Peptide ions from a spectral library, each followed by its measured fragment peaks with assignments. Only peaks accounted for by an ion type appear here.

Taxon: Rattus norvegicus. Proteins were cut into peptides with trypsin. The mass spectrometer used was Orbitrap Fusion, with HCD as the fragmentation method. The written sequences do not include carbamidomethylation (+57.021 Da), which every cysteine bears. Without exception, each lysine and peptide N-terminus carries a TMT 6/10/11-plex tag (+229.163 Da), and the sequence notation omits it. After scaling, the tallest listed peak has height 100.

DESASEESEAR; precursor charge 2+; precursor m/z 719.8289
158.093;34 <y1-NH3+>
175.119;90 <y1+>
189.087;9 <int ES-CO>
199.072;21 <int ES-H2O>
217.082;29 <int ES>
229.130;27 <y2-NH3+>
230.170;50 <tag ion>
246.156;100 <y2+>
270.108;10 <int ESA-H2O>
288.119;9 <int ESA>
328.114;10 <int SEE-H2O>
345.198;56 <b1+>
346.125;12 <int SEE>
446.246;22 <a2+>
462.232;45 <y4+>
474.241;41 <b2+>
533.278;14 <a3+>
561.273;31 <b3+>
591.273;13 <y5+>
604.316;17 <a4+>
632.311;50 <b4+>
701.328;11 <b5-H2O+>
807.348;15 <y7+>
820.388;14 <a6+>
848.385;60 <b6+>
949.428;11 <a7+>
965.421;21 <y9+>
977.429;31 <b7+>
1064.458;17 <b8+>
1094.461;54 <y10+>
1193.503;11 <b9+>
Conf.: 0.99